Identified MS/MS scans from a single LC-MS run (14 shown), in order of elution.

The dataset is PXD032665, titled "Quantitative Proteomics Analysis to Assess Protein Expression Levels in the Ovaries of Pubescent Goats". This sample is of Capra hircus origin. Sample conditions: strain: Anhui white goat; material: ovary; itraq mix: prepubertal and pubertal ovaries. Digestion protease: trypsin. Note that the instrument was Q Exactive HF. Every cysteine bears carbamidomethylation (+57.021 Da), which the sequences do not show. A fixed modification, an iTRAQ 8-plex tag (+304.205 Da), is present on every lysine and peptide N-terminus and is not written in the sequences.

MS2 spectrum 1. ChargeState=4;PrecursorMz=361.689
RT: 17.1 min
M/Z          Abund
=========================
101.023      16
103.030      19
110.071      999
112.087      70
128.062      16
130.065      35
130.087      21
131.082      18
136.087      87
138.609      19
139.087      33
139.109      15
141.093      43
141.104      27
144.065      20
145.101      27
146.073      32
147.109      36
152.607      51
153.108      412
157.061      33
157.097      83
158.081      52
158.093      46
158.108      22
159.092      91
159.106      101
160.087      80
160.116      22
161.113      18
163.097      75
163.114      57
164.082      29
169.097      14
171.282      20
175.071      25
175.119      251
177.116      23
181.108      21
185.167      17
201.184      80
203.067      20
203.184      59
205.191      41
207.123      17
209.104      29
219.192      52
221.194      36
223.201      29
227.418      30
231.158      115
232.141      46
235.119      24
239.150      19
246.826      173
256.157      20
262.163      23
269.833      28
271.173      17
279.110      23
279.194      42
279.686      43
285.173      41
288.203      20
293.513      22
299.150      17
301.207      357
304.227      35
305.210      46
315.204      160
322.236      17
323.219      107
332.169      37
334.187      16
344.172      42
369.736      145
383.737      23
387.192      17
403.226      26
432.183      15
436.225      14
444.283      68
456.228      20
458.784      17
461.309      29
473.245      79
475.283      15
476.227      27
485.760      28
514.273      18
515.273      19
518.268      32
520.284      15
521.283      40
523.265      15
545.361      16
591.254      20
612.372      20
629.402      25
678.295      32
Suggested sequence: RPAHSDDWR
Confidence: 98%
Lower-ranked matches: none
Mods: only the fixed ones
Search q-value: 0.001
Taxon: Capra hircus
Precursor neutral mass: 1442.727 Da
Marked peaks:
ion	m/z
Imm-H	110.071
y1	175.119
b3++	315.204
b1++	231.158
Imm-W	159.092
Imm-R-NH3	112.087
y1-NH3	158.093
b2++	279.686
y2-NH3	344.172
b5+++	285.173
y5	678.295
b1	461.309
y3	476.227
b3	629.402
b4++	383.737
b4+++	256.157
y4	591.254
b3-NH3	612.372
b2-NH3++	271.173

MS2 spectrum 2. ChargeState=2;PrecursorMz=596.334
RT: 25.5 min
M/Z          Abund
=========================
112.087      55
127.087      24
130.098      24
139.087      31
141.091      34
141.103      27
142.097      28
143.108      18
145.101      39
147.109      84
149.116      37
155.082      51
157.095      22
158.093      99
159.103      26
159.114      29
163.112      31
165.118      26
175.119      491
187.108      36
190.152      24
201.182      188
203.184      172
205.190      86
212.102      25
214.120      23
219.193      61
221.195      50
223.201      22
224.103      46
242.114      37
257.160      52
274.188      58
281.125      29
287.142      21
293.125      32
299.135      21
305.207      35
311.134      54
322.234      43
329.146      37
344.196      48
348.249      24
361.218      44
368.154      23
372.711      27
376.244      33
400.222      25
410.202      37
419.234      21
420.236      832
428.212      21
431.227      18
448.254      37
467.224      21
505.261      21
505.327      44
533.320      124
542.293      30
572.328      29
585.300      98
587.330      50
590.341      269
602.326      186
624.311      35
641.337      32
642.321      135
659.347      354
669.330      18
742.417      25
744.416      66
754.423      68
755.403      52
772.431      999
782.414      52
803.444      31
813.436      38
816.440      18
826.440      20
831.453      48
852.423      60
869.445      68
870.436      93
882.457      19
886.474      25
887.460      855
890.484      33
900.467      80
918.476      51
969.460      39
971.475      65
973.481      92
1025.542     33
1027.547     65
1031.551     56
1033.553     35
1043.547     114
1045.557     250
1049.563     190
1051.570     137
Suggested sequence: DLGPGSSVR
Confidence: 99%
Lower-ranked matches: none
Mods: only the fixed ones
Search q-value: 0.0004
Taxon: Capra hircus
Precursor neutral mass: 1190.653 Da
Marked peaks:
ion	m/z
y8	772.431
b1	420.236
y1	175.119
y7	659.347
b3	590.341
y6	602.326
y7-NH3	642.321
b2	533.320
y1-NH3	158.093
y6-NH3	585.300
b7-H2O	900.467
y8-H2O	754.423
b5	744.416
y2	274.188
Imm-R-NH3	112.087
y2-NH3	257.160
y8-NH3	755.403
int GP	155.082
b7	918.476
p-H2O++	587.330
y3-NH3	344.196
b6	831.453
int PGS-H2O	224.103
a2	505.327
y3	361.218
b6-H2O	813.436
int PGS	242.114
y4	448.254
int PGSS	329.146
int SV	187.108
a7	890.484
y7-H2O	641.337
b3-H2O	572.328
int SV-CO	159.114
int GPG	212.102
int GP-CO	127.087
int GPGS	299.135
int PGSSV	428.212
y4-NH3	431.227

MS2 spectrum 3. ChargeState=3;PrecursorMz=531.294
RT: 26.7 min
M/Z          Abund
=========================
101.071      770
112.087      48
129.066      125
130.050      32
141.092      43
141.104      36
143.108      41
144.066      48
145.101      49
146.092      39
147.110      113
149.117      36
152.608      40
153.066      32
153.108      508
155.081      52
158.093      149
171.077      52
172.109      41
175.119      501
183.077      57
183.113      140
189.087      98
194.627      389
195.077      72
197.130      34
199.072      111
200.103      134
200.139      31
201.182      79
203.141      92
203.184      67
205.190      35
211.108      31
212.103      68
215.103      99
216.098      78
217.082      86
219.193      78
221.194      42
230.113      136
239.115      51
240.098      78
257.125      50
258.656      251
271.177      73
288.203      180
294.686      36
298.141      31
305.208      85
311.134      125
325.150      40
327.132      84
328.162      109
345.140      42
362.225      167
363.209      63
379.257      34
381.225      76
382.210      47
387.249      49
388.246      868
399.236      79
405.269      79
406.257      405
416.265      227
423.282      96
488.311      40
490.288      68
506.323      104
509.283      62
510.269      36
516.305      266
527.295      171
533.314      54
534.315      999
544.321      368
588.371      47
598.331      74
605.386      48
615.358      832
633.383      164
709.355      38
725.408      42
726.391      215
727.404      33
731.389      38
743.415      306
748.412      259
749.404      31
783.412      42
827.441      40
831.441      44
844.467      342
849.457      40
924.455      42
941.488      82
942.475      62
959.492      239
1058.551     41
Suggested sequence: TQVDTQAQQLR
Confidence: 99%
Lower-ranked matches: none
Mods: only the fixed ones
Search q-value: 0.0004
Precursor neutral mass: 1590.860 Da
Marked peaks:
ion	m/z
b2	534.315
y5	615.358
Imm-Q	101.071
y1	175.119
b1	406.257
y4	544.321
y7	844.467
y6	743.415
b2-H2O	516.305
b4	748.412
y8	959.492
y3	416.265
y6-NH3	726.391
y2	288.203
y4-NH3	527.295
b3	633.383
y1-NH3	158.093
int TQ	230.113
int QA	200.103
int DT-H2O	199.072
int QAQ	328.162
a2	506.323
int VD	215.103
int DT-CO	189.087
int DT	217.082
int DTQ-H2O	327.132
y8-H2O	941.488
y3-NH3	399.236
y5-NH3	598.331
y2-NH3	271.177
int TQ-H2O	212.103
y8-NH3	942.475
int QQ	257.125
Imm-R-NH3	112.087
a3	605.386
b5-H2O	831.441
int DTQ	345.140
int QA-CO	172.109
y9	1058.551
b5	849.457
y7-NH3	827.441
b4-NH3	731.389

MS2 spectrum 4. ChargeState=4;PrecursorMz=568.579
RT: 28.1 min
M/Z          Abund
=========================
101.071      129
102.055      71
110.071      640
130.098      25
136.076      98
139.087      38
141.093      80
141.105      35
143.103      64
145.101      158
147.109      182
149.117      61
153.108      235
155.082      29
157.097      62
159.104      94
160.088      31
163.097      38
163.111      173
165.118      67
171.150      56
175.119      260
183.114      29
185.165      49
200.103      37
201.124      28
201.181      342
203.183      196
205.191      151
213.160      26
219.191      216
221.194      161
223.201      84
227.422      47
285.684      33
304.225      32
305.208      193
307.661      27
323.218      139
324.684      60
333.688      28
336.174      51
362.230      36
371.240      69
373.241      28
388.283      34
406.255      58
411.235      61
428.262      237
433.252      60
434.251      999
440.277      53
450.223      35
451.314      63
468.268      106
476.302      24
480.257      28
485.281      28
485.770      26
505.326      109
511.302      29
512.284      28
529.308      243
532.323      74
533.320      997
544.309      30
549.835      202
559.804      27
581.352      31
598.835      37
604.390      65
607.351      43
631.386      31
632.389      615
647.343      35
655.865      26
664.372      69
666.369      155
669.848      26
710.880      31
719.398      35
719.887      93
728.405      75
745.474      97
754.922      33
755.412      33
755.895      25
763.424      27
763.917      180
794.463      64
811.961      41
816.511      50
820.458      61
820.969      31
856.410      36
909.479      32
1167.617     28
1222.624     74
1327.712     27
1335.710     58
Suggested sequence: EVVIAQNDKHTGPVR
Confidence: 99%
Lower-ranked matches: none
Mods: only the fixed ones
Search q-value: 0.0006
Precursor neutral mass: 2270.287 Da
Marked peaks:
ion	m/z
b1	434.251
b2	533.320
Imm-H	110.071
b3	632.389
y1	175.119
y5	529.308
y4	428.262
y7++	549.835
y11++	763.917
y6	666.369
Imm-Q	101.071
a2	505.326
b4	745.474
y10-NH3++	719.887
y10++	728.405
Imm-E	102.055
y9++	664.372
y3	371.240
a3	604.390
b9-H2O++	794.463
y12++	820.458
y4-NH3	411.235
y6-H2O++	324.684
a1	406.255
b5	816.511
int VI-CO	185.165
y8++	607.351
y12-NH3++	811.961
int AQ	200.103
y8-NH3++	598.835
y10-H2O++	719.398
y11-H2O++	754.922
y11-NH3++	755.412
int GP	155.082
y5-H2O	511.302
y5-NH3	512.284
y6++	333.688
y9	1327.712
int VI	213.160
y9-NH3++	655.865

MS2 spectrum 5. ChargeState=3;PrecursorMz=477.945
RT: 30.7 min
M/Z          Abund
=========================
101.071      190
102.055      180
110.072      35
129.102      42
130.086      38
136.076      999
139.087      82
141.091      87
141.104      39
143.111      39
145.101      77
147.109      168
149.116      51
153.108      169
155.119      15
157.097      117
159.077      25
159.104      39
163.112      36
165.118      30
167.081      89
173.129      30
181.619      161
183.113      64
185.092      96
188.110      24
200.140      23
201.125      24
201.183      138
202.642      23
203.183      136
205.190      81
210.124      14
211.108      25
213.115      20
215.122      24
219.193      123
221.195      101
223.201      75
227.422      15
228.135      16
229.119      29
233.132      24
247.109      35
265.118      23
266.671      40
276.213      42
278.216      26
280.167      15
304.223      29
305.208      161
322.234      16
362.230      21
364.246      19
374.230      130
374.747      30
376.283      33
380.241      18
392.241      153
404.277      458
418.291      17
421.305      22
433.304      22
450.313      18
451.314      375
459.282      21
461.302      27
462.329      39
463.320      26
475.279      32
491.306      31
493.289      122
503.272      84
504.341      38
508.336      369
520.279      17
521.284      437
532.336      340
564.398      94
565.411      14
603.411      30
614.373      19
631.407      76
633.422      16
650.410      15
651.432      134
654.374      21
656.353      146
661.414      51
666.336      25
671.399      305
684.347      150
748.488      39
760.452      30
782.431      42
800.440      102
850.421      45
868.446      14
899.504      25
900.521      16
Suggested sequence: SEYPSIK
Confidence: 99%
Lower-ranked matches: none
Mods: only the fixed ones
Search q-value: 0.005
Taxon: Capra hircus
Precursor neutral mass: 1430.813 Da
Marked peaks:
ion	m/z
Imm-Y	136.076
b2	521.284
y1	451.314
Imm-E	102.055
cleaved tag	305.208
b1	392.241
b3	684.347
a3	656.353
y3	651.432
a2	493.289
y2	564.398
b2-H2O	503.272
b5-H2O	850.421
y4	748.488
y4++	374.747
b3-H2O	666.336
y1-H2O	433.304
a1	364.246
y3-H2O	633.422
b5	868.446

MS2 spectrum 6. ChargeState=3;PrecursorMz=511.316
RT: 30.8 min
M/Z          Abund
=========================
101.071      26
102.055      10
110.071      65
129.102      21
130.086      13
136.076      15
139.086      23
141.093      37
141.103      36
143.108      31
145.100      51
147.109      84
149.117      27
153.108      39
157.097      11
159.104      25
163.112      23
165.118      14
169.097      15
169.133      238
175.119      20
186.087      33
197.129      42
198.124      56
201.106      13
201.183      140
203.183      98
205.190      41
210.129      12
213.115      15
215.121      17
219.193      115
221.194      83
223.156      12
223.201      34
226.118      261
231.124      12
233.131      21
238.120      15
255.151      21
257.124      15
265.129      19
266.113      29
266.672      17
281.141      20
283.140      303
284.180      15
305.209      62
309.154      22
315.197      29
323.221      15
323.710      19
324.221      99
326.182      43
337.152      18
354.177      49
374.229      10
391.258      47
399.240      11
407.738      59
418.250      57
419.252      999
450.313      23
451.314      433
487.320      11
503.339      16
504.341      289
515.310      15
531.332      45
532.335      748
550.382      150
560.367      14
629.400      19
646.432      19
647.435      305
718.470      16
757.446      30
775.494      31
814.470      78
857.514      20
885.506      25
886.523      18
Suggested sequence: NIPQGAPVK
Confidence: 99%
Lower-ranked matches: none
Mods: only the fixed ones
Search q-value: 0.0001
Precursor neutral mass: 1530.926 Da
Marked peaks:
ion	m/z
b1	419.252
b2	532.335
y1	451.314
y3	647.435
int PQG	283.140
a2	504.341
int PQ	226.118
int PV-CO	169.133
y2	550.382
y3++	324.221
b5	814.470
cleaved tag	305.209
int PQ-CO	198.124
int PQGA	354.177
a1	391.258
int PV	197.129
int AP-CO	141.103
int QG	186.087
y5	775.494
b4	757.446
Imm-Q	101.071
b6	885.506
a6	857.514
y6-NH3	886.523
y4	718.470
b2-NH3	515.310
int QGA	257.124
int AP	169.097

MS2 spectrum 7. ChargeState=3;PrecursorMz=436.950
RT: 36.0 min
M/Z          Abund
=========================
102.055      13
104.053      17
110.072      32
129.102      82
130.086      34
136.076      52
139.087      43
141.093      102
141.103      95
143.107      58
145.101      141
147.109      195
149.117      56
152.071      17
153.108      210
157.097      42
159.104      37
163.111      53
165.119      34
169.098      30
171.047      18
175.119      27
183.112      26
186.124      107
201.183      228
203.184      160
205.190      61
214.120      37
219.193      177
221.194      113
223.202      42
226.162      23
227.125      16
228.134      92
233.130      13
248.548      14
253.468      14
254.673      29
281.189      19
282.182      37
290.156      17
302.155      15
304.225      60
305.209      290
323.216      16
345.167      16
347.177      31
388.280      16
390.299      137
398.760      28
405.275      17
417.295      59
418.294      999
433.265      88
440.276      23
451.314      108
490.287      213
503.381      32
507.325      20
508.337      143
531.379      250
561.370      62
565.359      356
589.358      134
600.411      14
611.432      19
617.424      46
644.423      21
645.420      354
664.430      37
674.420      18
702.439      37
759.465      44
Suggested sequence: IINVGGK
Confidence: 98%
Lower-ranked matches: none
Mods: only the fixed ones
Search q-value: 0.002
Taxon: Capra hircus
Precursor neutral mass: 1307.828 Da
Marked peaks:
ion	m/z
b1	418.294
y3	565.359
b3	645.420
cleaved tag	305.209
b2	531.379
y2	508.337
a1	390.299
y1	451.314
a3	617.424
y4	664.430
int VGG	214.120
a2	503.381
y2++	254.673
y1++	226.162

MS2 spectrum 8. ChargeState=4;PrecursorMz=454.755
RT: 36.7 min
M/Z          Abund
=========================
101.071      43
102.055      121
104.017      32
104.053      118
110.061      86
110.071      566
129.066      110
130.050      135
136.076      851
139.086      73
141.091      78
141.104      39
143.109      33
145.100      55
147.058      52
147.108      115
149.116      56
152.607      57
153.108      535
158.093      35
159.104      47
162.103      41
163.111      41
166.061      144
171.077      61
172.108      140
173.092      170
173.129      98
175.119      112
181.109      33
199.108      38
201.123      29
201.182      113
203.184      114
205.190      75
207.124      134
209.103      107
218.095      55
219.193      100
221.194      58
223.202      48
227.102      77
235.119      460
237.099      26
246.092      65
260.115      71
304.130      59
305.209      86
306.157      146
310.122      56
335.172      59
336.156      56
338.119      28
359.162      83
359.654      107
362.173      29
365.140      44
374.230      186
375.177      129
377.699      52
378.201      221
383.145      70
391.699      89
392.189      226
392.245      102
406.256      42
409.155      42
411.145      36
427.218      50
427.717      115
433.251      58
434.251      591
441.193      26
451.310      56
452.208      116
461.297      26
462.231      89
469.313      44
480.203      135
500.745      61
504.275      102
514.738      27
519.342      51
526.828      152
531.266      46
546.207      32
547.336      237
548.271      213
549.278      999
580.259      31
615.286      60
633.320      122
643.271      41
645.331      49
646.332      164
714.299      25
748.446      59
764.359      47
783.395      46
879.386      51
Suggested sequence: SLKDMEESIR
Confidence: 90%
Lower-ranked matches: none
Mods: only the fixed ones
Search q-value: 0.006
Precursor neutral mass: 1814.991 Da
Marked peaks:
ion	m/z
b4++	526.828
y5	633.320
Imm-E	102.055
Imm-M	104.053
y1	175.119
y4	504.275
b1	392.245
y7	879.386
y6	764.359
b3++	469.313
y1-NH3	158.093

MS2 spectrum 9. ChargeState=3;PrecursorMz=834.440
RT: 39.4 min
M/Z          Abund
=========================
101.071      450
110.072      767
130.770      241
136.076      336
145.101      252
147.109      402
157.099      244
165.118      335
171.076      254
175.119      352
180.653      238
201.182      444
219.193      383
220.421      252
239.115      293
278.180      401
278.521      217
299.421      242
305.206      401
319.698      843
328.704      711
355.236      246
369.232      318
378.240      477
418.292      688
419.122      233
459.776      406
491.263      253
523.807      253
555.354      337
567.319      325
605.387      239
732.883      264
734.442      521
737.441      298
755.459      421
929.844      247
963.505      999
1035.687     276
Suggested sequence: LHTVYQSVELPETHQM(ox)LR
Confidence: 90%
Lower-ranked matches: none
Mods: oxidation on M16
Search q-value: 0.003
Precursor neutral mass: 2500.298 Da
Marked peaks:
ion	m/z
y8-CH4SO	963.505
b3-H2O++	319.698
Imm-H	110.072
b3++	328.704
b1	418.292
b4++	378.240
Imm-Q	101.071
b4	755.459
b5++	459.776
b2++	278.180
y1	175.119
b2	555.354
Imm-Y	136.076
b7++	567.319
b4-H2O++	369.232
int HT	239.115
b6++	523.807

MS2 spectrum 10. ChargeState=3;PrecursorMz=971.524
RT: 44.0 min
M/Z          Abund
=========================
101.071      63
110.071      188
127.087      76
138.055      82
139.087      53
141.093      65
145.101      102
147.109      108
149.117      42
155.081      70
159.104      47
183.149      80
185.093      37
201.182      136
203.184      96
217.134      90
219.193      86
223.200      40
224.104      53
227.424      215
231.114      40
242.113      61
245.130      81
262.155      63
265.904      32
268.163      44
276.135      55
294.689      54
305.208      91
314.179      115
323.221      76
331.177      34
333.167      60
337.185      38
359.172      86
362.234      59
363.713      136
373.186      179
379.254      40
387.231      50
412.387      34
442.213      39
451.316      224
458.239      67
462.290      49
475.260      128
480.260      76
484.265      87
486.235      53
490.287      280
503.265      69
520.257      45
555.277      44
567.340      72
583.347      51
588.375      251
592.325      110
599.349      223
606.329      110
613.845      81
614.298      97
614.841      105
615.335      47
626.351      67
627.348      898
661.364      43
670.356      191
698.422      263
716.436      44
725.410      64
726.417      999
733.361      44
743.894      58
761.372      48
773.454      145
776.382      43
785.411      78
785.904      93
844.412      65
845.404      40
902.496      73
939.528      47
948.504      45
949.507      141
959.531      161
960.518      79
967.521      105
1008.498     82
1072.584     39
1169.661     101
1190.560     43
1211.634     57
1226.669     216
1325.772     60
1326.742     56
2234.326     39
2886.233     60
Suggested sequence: GQHVPGSPFQFTVGPLGEGGAHK
Confidence: 99%
Lower-ranked matches: none
Mods: only the fixed ones
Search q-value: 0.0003
Precursor neutral mass: 2911.550 Da
Marked peaks:
ion	m/z
b4	726.417
b3	627.348
b2	490.287
y4-H2O	698.422
y2	588.375
y1	451.316
a3	599.349
y10	1226.669
b10++	670.356
Imm-H	110.071
int PFQ	373.186
y7	959.531
y5	773.454
b7-H2O	949.507
b4++	363.713
b7-H2O++	475.260
b3++	314.179
b9++	606.329
b7	967.521
y9	1169.661
b12-NH3++	785.904
b7++	484.265
y10++	613.845
b12-H2O++	785.411
int PG-CO	127.087
y7++	480.260
y6	902.496
int PG	155.081
Imm-Q	101.071
int PGS	242.113
y11	1325.772
b1	362.234
b11++	743.894
b9	1211.634
int FQ	276.135
y2++	294.689
int PGS-H2O	224.104
int PGSPF	486.235
y5++	387.231
a2	462.290
a7	939.528
int PFQF	520.257
y4	716.436
int GPL	268.163
b10-H2O++	661.364
y8	1072.584
int SP	185.093

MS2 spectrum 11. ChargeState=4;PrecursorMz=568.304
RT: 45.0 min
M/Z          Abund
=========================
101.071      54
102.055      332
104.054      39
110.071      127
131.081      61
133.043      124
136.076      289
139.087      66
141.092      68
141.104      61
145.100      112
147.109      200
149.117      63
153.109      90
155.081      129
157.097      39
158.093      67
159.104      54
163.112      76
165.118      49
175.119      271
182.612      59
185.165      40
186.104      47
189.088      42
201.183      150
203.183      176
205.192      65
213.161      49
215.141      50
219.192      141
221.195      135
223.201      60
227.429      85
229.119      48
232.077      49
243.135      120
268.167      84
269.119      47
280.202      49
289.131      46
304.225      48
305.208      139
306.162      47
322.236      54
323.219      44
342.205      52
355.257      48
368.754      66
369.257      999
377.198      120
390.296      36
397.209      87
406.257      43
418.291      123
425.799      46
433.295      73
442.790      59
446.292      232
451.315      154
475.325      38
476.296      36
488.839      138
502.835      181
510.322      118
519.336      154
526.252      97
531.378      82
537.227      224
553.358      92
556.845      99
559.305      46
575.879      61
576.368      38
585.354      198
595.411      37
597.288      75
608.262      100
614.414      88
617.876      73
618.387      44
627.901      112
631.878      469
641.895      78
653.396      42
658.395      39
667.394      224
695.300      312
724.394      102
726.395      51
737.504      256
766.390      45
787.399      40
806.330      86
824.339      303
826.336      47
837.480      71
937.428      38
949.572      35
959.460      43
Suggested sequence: KPGLEEAIESACAMR
Confidence: 99%
Lower-ranked matches: none
Mods: only the fixed ones
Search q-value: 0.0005
Precursor neutral mass: 2269.187 Da
Marked peaks:
ion	m/z
b1++	369.257
b6++	631.878
Imm-E	102.055
y6	695.300
y7	824.339
y1	175.119
b1	737.504
b3++	446.292
b7++	667.394
y4	537.227
b4++	502.835
Imm-C(cam)	133.043
y3	377.198
y5	608.262
int PGLEE	526.252
int PGLE	397.209
y7-H2O	806.330
int PGL	268.167
int PGLEEA	597.288
y1-NH3	158.093
y2	306.162
y4++	269.119
y2-NH3	289.131
b7-H2O++	658.395
Imm-M	104.054
y8	937.428

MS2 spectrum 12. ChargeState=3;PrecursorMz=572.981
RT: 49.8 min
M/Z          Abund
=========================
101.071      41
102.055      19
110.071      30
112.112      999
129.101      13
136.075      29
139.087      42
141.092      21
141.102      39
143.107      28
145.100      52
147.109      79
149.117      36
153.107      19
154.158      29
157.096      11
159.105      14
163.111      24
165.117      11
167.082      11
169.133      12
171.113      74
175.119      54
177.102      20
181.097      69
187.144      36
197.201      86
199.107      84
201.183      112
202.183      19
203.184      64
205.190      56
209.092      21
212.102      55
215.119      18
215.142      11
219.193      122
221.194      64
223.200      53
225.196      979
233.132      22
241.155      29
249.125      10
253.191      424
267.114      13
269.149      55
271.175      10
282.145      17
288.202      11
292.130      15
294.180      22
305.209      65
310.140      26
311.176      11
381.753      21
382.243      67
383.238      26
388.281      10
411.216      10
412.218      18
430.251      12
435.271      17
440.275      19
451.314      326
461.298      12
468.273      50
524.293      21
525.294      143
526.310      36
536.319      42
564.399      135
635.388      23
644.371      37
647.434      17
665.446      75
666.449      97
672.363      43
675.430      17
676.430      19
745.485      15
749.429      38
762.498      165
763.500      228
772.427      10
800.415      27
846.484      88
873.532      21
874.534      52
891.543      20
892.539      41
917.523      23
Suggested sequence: YGFQAPNVTFIR
Confidence: 90%
Lower-ranked matches: none
Mods: only the fixed ones
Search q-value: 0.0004
Precursor neutral mass: 1715.921 Da
Marked peaks:
ion	m/z
b2	525.294
y7	846.484
y1	175.119
b1	468.273
b3	672.363
y4	536.319
Imm-Q	101.071
y6	749.429
a3	644.371
Imm-Y	136.075
b4	800.415
y8	917.523
y5	635.388
a1	440.275
y3	435.271
y2	288.202
y2-NH3	271.175
a4	772.427

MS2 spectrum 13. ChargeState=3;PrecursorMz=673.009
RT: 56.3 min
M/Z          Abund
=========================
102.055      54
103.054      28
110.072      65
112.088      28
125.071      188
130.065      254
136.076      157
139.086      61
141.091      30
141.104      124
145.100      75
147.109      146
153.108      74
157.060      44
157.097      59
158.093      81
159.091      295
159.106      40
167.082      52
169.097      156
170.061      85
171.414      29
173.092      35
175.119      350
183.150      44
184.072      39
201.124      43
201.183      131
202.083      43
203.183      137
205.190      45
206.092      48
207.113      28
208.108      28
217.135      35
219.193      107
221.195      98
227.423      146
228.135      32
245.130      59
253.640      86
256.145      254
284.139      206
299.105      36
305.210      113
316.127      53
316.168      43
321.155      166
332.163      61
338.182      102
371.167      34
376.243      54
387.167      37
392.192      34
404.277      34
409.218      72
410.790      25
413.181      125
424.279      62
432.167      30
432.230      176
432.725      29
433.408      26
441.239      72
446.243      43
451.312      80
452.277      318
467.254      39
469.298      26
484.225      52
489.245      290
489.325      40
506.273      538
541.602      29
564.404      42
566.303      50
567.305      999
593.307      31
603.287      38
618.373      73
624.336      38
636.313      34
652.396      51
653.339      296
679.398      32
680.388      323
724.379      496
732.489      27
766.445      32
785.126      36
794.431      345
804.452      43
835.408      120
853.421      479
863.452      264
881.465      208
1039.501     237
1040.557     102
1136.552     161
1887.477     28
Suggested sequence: FDLNSPWEAFPAYR
Confidence: 99%
Lower-ranked matches: none
Mods: only the fixed ones
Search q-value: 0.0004
Taxon: Capra hircus
Precursor neutral mass: 2016.005 Da
Marked peaks:
ion	m/z
b2	567.305
y4	506.273
y6	724.379
y7	853.421
y1	175.119
b4	794.431
b3	680.388
b1	452.277
y5	653.339
Imm-W	159.091
y4-NH3	489.245
b5-H2O	863.452
int PW-CO	256.145
y8	1039.501
b5	881.465
int PW	284.139
y2-NH3	321.155
y9	1136.552
Imm-Y	136.076
int PA	169.097
int PWE	413.181
y7-H2O	835.408
cleaved tag	305.210
y2	338.182
y4++	253.640
y1-NH3	158.093
y3	409.218
a1	424.279
y4-NH3++	245.130
Imm-E	102.055
int WE	316.127
a3	652.396
int NS	202.083
int NS-H2O	184.072
y10-H2O++	603.287
int WEA	387.167
y3-NH3	392.192
y5-NH3	636.313
int LN	228.135
Imm-R-NH3	112.088

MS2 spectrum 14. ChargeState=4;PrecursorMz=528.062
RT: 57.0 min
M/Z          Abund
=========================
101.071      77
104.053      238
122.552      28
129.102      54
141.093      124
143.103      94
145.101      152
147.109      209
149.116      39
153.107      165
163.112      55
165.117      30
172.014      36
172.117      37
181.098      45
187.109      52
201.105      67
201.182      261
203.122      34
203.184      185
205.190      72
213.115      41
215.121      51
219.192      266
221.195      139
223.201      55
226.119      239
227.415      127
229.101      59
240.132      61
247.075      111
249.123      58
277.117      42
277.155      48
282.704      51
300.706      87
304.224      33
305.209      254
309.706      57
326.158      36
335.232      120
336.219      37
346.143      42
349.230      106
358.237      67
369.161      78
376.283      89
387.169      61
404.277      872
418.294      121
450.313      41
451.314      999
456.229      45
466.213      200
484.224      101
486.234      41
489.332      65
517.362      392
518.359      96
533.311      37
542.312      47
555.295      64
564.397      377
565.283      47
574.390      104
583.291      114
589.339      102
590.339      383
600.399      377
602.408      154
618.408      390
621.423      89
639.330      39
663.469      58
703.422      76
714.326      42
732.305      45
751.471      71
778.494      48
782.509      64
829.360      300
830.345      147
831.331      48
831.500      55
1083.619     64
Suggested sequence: VLTPPMGTVMDVLK
Confidence: 99%
Lower-ranked matches: none
Mods: only the fixed ones
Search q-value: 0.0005
Taxon: Capra hircus
Precursor neutral mass: 2108.219 Da
Marked peaks:
ion	m/z
y1	451.314
b1	404.277
b2	517.362
b3	618.408
y2	564.397
b3-H2O	600.399
cleaved tag	305.209
Imm-M	104.053
int PPMGTV	583.291
a1	376.283
b8-H2O	1083.619
int PMGT	387.169
y3	663.469
y2++	282.704
y4	778.494
int VMD	346.143
int PMGTV	486.234